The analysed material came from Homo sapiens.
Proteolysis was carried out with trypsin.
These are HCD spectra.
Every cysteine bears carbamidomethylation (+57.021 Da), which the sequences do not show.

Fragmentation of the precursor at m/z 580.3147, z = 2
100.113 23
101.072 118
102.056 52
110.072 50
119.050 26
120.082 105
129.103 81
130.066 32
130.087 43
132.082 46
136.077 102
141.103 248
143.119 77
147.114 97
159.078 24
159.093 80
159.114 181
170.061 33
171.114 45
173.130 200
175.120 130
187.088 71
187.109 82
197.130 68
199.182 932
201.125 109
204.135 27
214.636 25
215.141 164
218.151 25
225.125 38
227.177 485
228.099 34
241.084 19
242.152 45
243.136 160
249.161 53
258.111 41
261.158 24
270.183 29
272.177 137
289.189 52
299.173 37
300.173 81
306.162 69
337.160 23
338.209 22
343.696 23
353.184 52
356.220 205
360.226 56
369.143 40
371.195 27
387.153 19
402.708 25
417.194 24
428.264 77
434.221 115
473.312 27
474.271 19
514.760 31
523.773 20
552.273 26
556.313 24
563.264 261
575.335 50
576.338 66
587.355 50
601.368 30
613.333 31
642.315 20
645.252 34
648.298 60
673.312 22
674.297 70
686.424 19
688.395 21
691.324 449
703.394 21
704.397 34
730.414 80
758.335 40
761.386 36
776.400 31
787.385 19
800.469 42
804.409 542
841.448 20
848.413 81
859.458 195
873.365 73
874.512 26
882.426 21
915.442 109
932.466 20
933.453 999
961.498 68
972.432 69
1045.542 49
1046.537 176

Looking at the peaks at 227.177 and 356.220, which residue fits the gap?
The distance between the peaks is 129.043, which fits the residue mass of glutamine (Q) with deamidation, 129.043.

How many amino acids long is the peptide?
Peptide length = 9 residues.

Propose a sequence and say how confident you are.
LLQ[+0.9840]LQEQMR
ID confidence: 99%
Alternative assignments: none

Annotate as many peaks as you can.
- 101.072: immonium Q
- 102.056: immonium E
- 175.120: y1
- 199.182: a2
- 215.141: internal LQ[+0.9840]-28
- 227.177: b2
- 242.152: internal LQ
- 243.136: internal LQ[+0.9840]
- 258.111: internal QE
- 306.162: y2
- 337.160: y5-18^2
- 338.209: b3-18
- 356.220: b3
- 371.195: internal Q[+0.9840]LQ
- 402.708: y6^2
- 417.194: y3-17
- 434.221: y3
- 523.773: y8^2
- 563.264: y4
- 673.312: y5-18
- 674.297: y5-17
- 691.324: y5
- 787.385: y6-17
- 804.409: y6
- 915.442: y7-18
- 933.453: y7
- 1046.537: y8

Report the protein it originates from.
Desmoplakin (DSP, P15924), residues 142 to 150.

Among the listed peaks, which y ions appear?
y1, y2, y3, y4, y5, y6, y7 and y8.